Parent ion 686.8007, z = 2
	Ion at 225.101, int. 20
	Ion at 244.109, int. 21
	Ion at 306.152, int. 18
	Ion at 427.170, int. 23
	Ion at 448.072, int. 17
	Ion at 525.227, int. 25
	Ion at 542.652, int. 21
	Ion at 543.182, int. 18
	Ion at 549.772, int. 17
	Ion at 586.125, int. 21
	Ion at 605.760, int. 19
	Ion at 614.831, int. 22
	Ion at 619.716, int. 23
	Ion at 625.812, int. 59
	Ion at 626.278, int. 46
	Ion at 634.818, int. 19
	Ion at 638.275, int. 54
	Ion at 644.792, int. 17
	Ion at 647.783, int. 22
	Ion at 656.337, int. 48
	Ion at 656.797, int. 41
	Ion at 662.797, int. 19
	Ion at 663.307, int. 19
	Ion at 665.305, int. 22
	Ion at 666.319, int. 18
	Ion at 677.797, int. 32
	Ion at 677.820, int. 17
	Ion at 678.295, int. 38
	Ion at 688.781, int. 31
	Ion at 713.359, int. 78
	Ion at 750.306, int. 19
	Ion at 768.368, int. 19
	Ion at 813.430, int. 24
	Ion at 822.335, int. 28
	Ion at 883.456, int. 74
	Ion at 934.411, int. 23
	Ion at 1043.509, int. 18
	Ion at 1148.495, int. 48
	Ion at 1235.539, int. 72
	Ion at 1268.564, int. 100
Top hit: HSVDLSEEDADR (good, 90%)
Modifications: none
Mass error: -2.5 ppm
Intensity explained: 22%
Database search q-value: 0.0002
Observed mass: 1371.587 Da
Order not shown by the fragments: L5-R12
Assigned peaks:
934.411  y8
525.227  y9++
1148.495  y10
1235.539  y11
225.101  b2
306.152  b3-H2O
677.797  precursor-H2O++
678.295  precursor-NH3++

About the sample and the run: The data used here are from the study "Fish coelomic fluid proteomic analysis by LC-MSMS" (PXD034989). Proteins were proteolysed with trypsin. The data come from timsTOF Pro.